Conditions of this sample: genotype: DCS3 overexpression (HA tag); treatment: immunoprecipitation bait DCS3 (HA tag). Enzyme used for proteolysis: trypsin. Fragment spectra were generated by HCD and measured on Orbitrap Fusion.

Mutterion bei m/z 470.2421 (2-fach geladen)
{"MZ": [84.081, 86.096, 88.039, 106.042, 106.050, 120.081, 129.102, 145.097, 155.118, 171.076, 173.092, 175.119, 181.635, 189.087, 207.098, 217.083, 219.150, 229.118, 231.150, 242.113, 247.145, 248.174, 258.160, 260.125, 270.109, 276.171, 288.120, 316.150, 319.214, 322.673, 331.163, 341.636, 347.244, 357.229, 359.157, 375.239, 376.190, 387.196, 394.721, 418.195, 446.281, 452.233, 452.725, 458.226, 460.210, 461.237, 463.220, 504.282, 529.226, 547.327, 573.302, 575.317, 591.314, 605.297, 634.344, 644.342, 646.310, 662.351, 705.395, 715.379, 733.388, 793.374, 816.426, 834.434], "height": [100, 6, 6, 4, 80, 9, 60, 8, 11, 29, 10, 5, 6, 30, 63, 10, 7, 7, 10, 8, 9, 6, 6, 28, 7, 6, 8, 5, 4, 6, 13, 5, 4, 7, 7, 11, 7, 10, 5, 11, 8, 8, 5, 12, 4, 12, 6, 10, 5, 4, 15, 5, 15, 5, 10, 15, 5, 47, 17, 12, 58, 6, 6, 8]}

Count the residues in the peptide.
Peptide length = 9 residues.

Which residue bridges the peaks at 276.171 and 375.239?
The peaks are 99.068 apart, matching valine (V) with residue mass 99.068.

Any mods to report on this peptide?
Modifications to report: none.

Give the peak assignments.
y1 = 106.050, y2 = 207.098, b2 = 276.171, b3 = 375.239, b4 = 504.282, b5 = 591.314, b6 = 662.351, b7 = 733.388, b8 = 834.434, y1-H2O = 88.039, y2-H2O = 189.087, y3-H2O = 260.125, y4-H2O = 331.163, y5-H2O = 418.195, y7-H2O = 646.310, y8-H2O = 793.374, b2-H2O = 258.160, b3-H2O = 357.229, b5-H2O = 573.302, b6-H2O = 644.342, b6-H2O++ = 322.673, b7-H2O = 715.379, b8-H2O = 816.426, a2 = 248.174, a3 = 347.244, a7 = 705.395, p-H2O++ = 461.237, internal-AT-CO = 145.097, internal-AT = 173.092, internal-ES = 217.083, internal-FV-CO = 219.150, internal-VE = 229.118, internal-FV = 247.145, internal-ESA-H2O = 270.109, internal-ESA = 288.120, internal-VES = 316.150, internal-ESAA = 359.157, internal-FVE = 376.190, internal-FVES = 463.220, Imm-K-NH3 = 84.081, Imm-F = 120.081

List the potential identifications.
KFVESAATS
Confidence: near certain

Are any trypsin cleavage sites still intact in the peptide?
1 found, after K1.